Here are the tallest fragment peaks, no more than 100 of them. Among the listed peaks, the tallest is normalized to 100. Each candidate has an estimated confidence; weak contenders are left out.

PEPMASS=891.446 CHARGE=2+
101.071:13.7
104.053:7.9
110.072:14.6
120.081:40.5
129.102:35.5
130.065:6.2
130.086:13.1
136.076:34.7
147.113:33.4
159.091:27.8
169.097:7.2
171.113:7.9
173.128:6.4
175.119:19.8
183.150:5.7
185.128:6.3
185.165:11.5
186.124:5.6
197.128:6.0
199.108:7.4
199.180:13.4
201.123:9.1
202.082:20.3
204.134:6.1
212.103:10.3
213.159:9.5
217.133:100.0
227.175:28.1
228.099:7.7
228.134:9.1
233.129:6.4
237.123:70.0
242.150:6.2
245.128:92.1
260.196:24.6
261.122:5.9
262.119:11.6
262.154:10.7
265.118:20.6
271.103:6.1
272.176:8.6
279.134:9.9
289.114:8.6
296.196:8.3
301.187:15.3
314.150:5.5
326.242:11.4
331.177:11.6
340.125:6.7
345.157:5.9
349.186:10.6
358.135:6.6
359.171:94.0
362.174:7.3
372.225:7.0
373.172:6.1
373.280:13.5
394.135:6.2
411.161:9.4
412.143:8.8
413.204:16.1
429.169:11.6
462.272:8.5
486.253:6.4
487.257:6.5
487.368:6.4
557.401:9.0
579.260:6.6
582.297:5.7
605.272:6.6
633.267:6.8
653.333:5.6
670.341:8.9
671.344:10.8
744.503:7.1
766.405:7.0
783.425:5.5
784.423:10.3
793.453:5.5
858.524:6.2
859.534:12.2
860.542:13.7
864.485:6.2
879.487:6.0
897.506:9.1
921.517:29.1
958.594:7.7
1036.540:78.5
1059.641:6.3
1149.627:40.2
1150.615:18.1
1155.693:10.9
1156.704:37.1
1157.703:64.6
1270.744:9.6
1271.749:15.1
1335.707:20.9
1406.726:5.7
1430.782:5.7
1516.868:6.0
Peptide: SNSSAWIN(deam)GAFALLSSR
Estimated confidence: 99%
Could also be: -
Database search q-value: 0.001; Precursor neutral mass: 1780.877 Da
Marked peaks: 175.119 is y1 | 262.154 is y2 | 349.186 is y3 | 462.272 is y4 | 793.453 is y7 | 864.485 is y8 | 921.517 is y9 | 1036.540 is y10 | 1149.627 is y11 | 1335.707 is y12 | 1406.726 is y13 | 202.082 is b2 | 289.114 is b3 | 633.267 is b6 | 245.128 is y2-NH3 | 331.177 is y3-H2O | 271.103 is b3-H2O | 358.135 is b4-H2O | 429.169 is b5-H2O | 261.122 is a3 | 605.272 is a6 | 345.157 is int. SAW | 120.081 is F immonium | 159.091 is W immonium

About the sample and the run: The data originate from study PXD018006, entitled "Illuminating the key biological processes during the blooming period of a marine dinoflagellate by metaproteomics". The analysed material came from Prorocentrum donghaiense. Sample details: material: cells (field phytoplankton); setting: coastal sea, dinoflagellate bloom area; extract: tryptic peptides, high-pH reversed-phase fraction. Enzyme used for proteolysis: trypsin. Mass spectrometer: Q Exactive HF. Fragmentation method: HCD.